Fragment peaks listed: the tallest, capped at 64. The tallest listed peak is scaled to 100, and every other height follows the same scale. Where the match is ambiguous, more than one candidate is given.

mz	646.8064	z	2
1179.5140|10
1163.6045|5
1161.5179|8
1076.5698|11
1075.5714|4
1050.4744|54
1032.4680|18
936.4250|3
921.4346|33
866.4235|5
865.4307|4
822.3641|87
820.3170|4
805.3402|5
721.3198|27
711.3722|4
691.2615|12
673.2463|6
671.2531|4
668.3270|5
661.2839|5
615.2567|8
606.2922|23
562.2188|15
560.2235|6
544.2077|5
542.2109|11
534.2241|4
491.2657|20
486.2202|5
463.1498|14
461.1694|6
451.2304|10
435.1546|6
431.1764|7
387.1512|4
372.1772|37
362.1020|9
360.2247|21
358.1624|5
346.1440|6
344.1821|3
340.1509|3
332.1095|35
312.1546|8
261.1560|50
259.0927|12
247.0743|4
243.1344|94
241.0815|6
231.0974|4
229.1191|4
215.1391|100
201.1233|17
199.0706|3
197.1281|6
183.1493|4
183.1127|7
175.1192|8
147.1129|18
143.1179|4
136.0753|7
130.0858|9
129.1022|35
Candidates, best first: {"LEEVTDDMVNK": "99%"}
Precursor error: +1.3 ppm; Share of listed intensity explained: 79%; Cleavages seen: 10 of 10; Protein: 3-hydroxyisobutyryl-CoA hydrolase, mitochondrial (g.31990, A0A1B6H0K1); Position in protein: 358-368; Observed mass: 1291.598 Da; Residues the ladder does not order: none
Fragment matches:
1179.5140|10 = y10
1163.6045|5 = ?
1161.5179|8 = y10-H2O
1076.5698|11 = ?
1075.5714|4 = ?
1050.4744|54 = y9
1032.4680|18 = ?
936.4250|3 = ?
921.4346|33 = y8
866.4235|5 = ?
865.4307|4 = ?
822.3641|87 = y7
820.3170|4 = ?
805.3402|5 = y7-NH3
721.3198|27 = y6
711.3722|4 = ?
691.2615|12 = ?
673.2463|6 = ?
671.2531|4 = ?
668.3270|5 = ?
661.2839|5 = ?
615.2567|8 = ?
606.2922|23 = y5
562.2188|15 = ?
560.2235|6 = ?
544.2077|5 = ?
542.2109|11 = ?
534.2241|4 = ?
491.2657|20 = y4
486.2202|5 = ?
463.1498|14 = int. TDDM
461.1694|6 = int. DDMV
451.2304|10 = ?
435.1546|6 = ?
431.1764|7 = int. VTDD
387.1512|4 = ?
372.1772|37 = b3
362.1020|9 = int. DDM
360.2247|21 = y3
358.1624|5 = int. EEV
346.1440|6 = int. DMV
344.1821|3 = a3
340.1509|3 = int. EEV-H2O
332.1095|35 = int. TDD
312.1546|8 = ?
261.1560|50 = y2
259.0927|12 = int. EE
247.0743|4 = int. DM
243.1344|94 = b2
241.0815|6 = int. EE-H2O
231.0974|4 = int. EE-CO
229.1191|4 = int. EV
215.1391|100 = a2
201.1233|17 = int. VT
199.0706|3 = ?
197.1281|6 = ?
183.1493|4 = ?
183.1127|7 = int. VT-H2O
175.1192|8 = ?
147.1129|18 = y1
143.1179|4 = ?
136.0753|7 = ?
130.0858|9 = y1-NH3
129.1022|35 = y1-H2O

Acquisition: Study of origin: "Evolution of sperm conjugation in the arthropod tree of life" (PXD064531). Recorded for this sample: organism: Cuerna striata; material: spermatostyles (pooled from several males); extract: SDS-PAGE gel slice, in-gel tryptic digest; fraction: gel slice 4. The proteins underwent trypsin digestion. Mass spectrometer used: Orbitrap Fusion Lumos.